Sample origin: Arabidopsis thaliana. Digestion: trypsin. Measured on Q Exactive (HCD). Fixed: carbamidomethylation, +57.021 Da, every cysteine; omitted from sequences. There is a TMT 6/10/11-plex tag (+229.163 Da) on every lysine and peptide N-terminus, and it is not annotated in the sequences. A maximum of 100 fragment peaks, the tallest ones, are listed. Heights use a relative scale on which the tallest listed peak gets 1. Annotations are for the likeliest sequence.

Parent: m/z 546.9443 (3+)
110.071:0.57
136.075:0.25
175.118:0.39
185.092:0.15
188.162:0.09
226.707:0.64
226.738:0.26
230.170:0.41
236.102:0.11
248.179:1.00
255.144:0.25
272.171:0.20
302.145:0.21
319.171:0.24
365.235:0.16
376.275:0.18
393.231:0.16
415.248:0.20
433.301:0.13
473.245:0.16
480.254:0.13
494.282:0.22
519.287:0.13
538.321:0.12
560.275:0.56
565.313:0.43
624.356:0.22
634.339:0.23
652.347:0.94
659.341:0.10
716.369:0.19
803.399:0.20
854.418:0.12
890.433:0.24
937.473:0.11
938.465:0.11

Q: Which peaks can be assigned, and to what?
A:
- 175.118: y1 +R
- 272.171: y2 +P
- 473.245: y4 +SN
- 560.275: y5 +S
- 659.341: y6 +V
- 716.369: y7 +G
- 803.399: y8 +S
- 890.433: y9 +S
- 393.231: b1 +Y
- 494.282: b2 +T
- 565.313: b3 +A
- 652.347: b4 +S
- 255.144: y2-NH3
- 634.339: b4-H2O
- 365.235: a1
- 624.356: a4
- 185.092: SP internal
- 136.075: Y immonium
- 230.170: cleaved tag

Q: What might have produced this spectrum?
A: YTASPSSGVSSNPR, probability 99%

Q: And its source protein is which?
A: (thale cress) hypothetical protein (AXX17_At2g42290, A0A178W0N5), residues 243 to 256.

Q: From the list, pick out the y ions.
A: y1, y2, y4, y5, y6, y7, y8 and y9.

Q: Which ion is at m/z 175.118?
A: That peak, m/z 175.118, is y1: the last residue (R), charge 1+.